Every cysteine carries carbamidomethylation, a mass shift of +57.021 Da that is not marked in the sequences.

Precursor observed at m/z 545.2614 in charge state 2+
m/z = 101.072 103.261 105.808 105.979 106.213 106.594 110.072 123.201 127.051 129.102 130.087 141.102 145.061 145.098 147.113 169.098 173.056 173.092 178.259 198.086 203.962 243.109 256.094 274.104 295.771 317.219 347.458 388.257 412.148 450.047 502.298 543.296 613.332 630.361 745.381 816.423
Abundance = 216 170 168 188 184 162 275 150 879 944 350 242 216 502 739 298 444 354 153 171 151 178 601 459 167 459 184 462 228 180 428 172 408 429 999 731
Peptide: GDTADQNAGIK (99%)
PTMs: none
Elemental formula: C43H72N14O19
Backbone bonds with an ion: 8 of 10
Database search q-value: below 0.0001
From protein: Chaperonin GroEL (groEL, Q7WNS4)
Measured neutral mass: 1088.508 Da
Annotated peaks: 101.072 = immonium Q | 129.102 = y1-H2O | 130.087 = y1-NH3 | 145.061 = a2 | 145.098 = internal TA-CO | 147.113 = y1 | 173.056 = b2 | 173.092 = internal TA | 243.109 = internal QN | 256.094 = b3-H2O | 274.104 = b3 | 317.219 = y3 | 388.257 = y4 | 502.298 = y5 | 613.332 = y6-NH3 | 630.361 = y6 | 745.381 = y7 | 816.423 = y8

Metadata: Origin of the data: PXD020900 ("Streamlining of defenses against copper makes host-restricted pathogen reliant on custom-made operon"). Sample origin: Bordetella bronchiseptica. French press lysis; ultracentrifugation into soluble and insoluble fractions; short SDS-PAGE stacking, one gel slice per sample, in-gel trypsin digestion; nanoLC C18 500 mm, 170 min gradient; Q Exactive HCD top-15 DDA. Sample details: material: cells; medium: Stainer-Scholte medium. Cleaved with trypsin. Instrument used: Q Exactive.